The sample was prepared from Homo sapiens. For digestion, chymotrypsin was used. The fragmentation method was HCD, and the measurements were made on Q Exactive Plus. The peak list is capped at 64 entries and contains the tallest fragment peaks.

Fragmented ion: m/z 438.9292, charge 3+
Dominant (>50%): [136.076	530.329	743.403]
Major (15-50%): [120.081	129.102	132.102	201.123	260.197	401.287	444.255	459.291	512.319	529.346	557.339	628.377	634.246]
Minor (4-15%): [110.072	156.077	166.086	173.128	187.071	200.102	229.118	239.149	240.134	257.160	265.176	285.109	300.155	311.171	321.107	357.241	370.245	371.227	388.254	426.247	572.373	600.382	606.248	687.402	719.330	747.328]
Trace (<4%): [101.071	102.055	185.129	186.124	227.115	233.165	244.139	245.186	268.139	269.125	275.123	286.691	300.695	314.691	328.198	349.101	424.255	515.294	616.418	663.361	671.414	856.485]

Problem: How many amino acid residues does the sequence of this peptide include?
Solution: Residue count: 12.

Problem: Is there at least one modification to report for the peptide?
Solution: No modifications to list.

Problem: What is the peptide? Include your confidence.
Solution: SRISLADIAQKL
Reliability: secure, 99%

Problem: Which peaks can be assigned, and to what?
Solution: {"immonium Q": 101.07, "y1": 132.10, "b2-NH3": 227.12, "b2": 244.14, "y2": 260.20, "y5(2+)": 286.69, "internal LAD": 300.16, "b6(2+)": 314.69, "internal AQK": 328.20, "y3-H2O": 370.25, "y3-NH3": 371.23, "y3": 388.25, "b4-H2O": 426.25, "b4": 444.26, "y4": 459.29, "a5": 529.35, "b5": 557.34, "y5": 572.37, "a6": 600.38, "b6": 628.38, "y6": 687.40, "b7": 743.40, "b8": 856.49}

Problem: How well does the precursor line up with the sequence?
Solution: That is an error of -0.7 ppm, since the calculated m/z is 438.9295.

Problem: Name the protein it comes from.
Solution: 26S proteasome non-ATPase regulatory subunit 3 (PSMD3, O43242), residues 415 to 426.